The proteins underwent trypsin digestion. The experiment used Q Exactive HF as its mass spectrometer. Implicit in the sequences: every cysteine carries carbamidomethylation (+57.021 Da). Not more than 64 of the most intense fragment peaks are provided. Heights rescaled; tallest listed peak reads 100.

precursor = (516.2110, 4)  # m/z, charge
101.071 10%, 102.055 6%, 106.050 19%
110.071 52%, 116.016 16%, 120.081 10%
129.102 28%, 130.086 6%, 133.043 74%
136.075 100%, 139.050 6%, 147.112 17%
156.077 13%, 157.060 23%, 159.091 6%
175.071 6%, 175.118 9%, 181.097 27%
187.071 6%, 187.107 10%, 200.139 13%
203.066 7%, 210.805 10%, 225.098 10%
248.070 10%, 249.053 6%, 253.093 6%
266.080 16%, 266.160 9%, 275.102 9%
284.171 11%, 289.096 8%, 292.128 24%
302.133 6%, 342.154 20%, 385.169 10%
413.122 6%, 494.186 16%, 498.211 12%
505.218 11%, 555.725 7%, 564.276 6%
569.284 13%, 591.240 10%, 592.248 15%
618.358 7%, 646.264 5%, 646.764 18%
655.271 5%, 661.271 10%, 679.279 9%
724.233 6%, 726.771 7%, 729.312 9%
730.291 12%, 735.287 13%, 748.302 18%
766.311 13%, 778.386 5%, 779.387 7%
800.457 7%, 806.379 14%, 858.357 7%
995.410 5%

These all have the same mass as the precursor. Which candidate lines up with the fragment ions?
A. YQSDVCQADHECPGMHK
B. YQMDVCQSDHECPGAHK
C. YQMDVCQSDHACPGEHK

The answer is YQSDVCQADHECPGMHK, option A. In terms of matched b and y ions, the counts are 13 for A, 3 for B and 3 for C.

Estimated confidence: firm
Assigned peaks: 147.112: y1 | 284.171: y2 | 569.284: y5 | 729.312: y6 | 858.357: y7 | 995.410: y8 | 498.211: y8^2 | 555.725: y9^2 | 591.240: y10^2 | 655.271: y11^2 | 735.287: y12^2 | 292.128: b2 | 494.186: b4 | 129.102: y1-H2O | 130.086: y1-NH3 | 266.160: y2-H2O | 646.264: y11-H2O^2 | 646.764: y11-NH3^2 | 726.771: y12-NH3^2 | 275.102: b2-NH3 | 302.133: internal SDV | 101.071: imm Q | 102.055: imm E | 110.071: imm H | 133.043: imm C(cam) | 136.075: imm Y